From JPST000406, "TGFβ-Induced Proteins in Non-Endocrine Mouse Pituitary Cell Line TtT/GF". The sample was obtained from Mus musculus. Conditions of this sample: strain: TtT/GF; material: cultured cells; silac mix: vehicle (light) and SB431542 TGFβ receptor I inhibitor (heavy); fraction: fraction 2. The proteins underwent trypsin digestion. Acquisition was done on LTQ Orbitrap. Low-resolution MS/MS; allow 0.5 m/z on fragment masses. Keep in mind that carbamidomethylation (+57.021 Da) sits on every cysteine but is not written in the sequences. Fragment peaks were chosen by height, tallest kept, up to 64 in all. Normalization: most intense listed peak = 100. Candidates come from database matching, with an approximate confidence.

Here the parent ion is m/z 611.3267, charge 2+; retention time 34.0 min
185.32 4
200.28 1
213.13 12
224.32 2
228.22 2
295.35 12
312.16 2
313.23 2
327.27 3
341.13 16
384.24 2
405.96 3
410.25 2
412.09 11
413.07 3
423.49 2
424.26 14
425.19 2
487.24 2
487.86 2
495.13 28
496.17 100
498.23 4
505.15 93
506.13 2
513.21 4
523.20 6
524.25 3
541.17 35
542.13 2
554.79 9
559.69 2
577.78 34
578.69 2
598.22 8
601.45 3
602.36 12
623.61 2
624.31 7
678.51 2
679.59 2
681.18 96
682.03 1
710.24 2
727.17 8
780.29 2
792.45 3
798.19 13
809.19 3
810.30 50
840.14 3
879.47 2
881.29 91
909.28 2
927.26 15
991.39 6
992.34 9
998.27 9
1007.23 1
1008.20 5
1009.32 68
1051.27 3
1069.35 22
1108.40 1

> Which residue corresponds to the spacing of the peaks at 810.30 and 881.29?
The difference is 70.99, which corresponds to alanine (A), residue mass 71.04.

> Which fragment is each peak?
y4 at 424.26, y5 +A at 495.13, y6 +E at 624.31, y7 +G at 681.18, y8 +E at 810.30, y9 +A at 881.29, y10 +Q at 1009.32, y10^2 at 505.15, y11^2 +V at 554.79, b2 +IV at 213.13, b3 +Q at 341.13, b4 +A at 412.09, b5 +E at 541.17, b6 +G at 598.22, b7 +E at 727.17, b8 +A at 798.19, b9 +E at 927.26, b10 +A at 998.27, b11 +A at 1069.35, y10-H2O at 991.39, y10-NH3 at 992.34, y10-H2O^2 at 496.17, b5-H2O at 523.20, b7-NH3 at 710.24, b8-H2O at 780.29, b9-H2O at 909.28, b11-H2O at 1051.27, a5 at 513.21, p-H2O^2 at 602.36, b4 isotope at 413.07, y4 isotope at 425.19, b5 isotope at 542.13, y7 isotope at 682.03

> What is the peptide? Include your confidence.
IVQAEGEAEAAK[Label:13C(6)], very high

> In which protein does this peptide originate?
Prohibitin-2 (Phb2, O35129), residues 225 to 236.

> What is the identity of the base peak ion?
Peak m/z 496.17 -> y10-H2O^2: the last 10 residues (QAEGEAEAAK), charge 2+ after loss of water.

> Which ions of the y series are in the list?
y4, y5, y6, y7, y8, y9, y10 and y11.